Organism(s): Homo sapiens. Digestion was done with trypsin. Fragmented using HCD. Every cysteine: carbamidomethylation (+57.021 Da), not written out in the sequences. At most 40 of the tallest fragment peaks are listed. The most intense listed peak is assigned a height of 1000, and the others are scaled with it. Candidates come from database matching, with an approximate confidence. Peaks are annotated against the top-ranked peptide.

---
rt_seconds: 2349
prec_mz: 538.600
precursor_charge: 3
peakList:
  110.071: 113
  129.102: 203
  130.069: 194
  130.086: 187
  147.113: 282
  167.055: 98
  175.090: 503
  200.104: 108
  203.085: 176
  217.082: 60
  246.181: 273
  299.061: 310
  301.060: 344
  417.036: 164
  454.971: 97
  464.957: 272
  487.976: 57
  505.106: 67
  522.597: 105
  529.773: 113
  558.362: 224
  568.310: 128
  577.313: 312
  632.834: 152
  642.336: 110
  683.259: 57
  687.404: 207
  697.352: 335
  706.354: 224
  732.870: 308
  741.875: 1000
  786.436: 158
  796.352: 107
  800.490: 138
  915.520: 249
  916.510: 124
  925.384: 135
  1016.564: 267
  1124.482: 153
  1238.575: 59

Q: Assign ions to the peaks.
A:
147.113 → y1 +K
246.181 → y2 +V
558.362 → y5 +AQI
687.404 → y6 +E
800.490 → y7 +L
915.520 → y8 +D
1016.564 → y9 +T
577.313 → y10^2 +H
706.354 → y12^2 +EE
741.875 → y13^2 +A
203.085 → b2 +MA
129.102 → y1-H2O
130.086 → y1-NH3
568.310 → y10-H2O^2
632.834 → y11-H2O^2
697.352 → y12-H2O^2
732.870 → y13-H2O^2
175.090 → a2
200.104 → internal AQ
217.082 → internal TD
110.071 → Imm-H

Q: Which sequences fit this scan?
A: MAEEHTDLEAQIVK 99%

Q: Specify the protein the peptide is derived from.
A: Caveolin-3 (CAV3, P56539), residues 2 to 15.

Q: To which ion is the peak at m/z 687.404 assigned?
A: The peak at m/z 687.404 belongs to y6, i.e. the last 6 residues (EAQIVK), charge 1+.

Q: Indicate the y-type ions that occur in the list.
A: y1, y2, y5, y6, y7, y8, y9, y10, y12 and y13.

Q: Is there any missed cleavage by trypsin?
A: No site was missed.